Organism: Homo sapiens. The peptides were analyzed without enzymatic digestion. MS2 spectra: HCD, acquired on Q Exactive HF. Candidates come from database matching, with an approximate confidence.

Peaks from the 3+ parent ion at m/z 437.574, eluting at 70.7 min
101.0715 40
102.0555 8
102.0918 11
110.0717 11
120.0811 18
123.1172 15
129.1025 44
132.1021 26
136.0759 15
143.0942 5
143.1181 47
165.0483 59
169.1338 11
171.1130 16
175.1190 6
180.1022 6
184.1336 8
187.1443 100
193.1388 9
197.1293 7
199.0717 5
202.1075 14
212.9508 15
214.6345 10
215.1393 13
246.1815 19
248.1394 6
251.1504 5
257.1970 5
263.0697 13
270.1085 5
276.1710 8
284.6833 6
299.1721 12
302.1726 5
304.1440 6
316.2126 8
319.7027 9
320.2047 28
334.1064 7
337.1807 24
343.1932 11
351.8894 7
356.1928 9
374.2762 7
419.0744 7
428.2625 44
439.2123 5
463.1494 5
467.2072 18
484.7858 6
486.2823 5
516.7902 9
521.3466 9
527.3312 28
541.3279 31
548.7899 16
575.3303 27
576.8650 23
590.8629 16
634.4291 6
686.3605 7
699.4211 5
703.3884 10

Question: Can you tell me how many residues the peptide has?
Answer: 11 residues in total.

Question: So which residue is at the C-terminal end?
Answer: Valine [V].

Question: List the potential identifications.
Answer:
  TLM(+15.99)DAELFKKV	0.99

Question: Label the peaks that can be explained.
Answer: 246.1815 y2, 374.2762 y3, 521.3466 y4, 634.4291 y5, 548.7899 y9²⁺, 215.1393 b2, 516.7902 y9-CH4SO²⁺, 197.1293 b2-H2O, 187.1443 a2, 102.0555 immonium E, 120.0811 immonium F

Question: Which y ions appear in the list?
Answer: y2, y3, y4, y5 and y9.

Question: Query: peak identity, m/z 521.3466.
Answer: The ion y4 accounts for m/z 521.3466: the last 4 residues (FKKV), charge 1+.

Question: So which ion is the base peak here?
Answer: The ion observed at m/z 187.1443 is a2. It represents the first 2 residues (TL), charge 1+, minus CO.

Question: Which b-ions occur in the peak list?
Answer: b2.